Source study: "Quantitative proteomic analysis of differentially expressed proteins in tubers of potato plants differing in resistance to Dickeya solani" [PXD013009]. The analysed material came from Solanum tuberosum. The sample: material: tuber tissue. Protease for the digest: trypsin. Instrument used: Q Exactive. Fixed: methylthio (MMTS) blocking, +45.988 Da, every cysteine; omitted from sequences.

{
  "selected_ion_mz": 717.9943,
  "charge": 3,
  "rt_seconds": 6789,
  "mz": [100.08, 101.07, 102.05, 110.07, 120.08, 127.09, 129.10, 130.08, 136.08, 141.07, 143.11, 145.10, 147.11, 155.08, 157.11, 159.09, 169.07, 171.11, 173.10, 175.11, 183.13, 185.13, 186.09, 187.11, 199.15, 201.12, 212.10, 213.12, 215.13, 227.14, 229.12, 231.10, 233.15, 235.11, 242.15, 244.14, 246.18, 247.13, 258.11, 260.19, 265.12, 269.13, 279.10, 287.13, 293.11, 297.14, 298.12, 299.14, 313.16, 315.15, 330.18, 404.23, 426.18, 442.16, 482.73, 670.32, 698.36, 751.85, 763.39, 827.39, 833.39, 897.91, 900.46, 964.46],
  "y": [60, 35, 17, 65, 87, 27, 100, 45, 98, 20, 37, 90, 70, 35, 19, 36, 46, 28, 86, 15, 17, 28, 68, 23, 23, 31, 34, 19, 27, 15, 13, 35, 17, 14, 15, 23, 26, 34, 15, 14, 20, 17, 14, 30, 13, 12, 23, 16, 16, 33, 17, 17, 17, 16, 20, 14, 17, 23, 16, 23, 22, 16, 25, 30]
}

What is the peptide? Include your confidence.
ATGQEYYDFLHEFM[Oxidation]SAVK
Conf.: confident
Other contenders: -

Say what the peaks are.
- 102.05: immonium E
- 110.07: immonium H
- 120.08: immonium F
- 136.08: immonium Y
- 145.10: a(2)
- 147.11: y(1)
- 155.08: b(2)-H2O
- 212.10: b(3)-H2O
- 246.18: y(2)
- 269.13: int TGQ-H2O
- 287.13: int TGQ
- 442.16: int YYD
- 482.73: y(8)^2
- 670.32: y(11)^2
- 698.36: y(6)
- 751.85: y(12)^2
- 827.39: y(7)
- 833.39: y(13)^2
- 897.91: y(14)^2
- 900.46: y(8)-CH4SO
- 964.46: y(8)

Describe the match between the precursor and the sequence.
Error -0.4 ppm vs. calculated m/z 717.9946.

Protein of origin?
Malic enzyme (KY290_026973, A0ABQ7UZ13), residues 241 to 258; the same sequence is also encoded elsewhere (other genes: 1).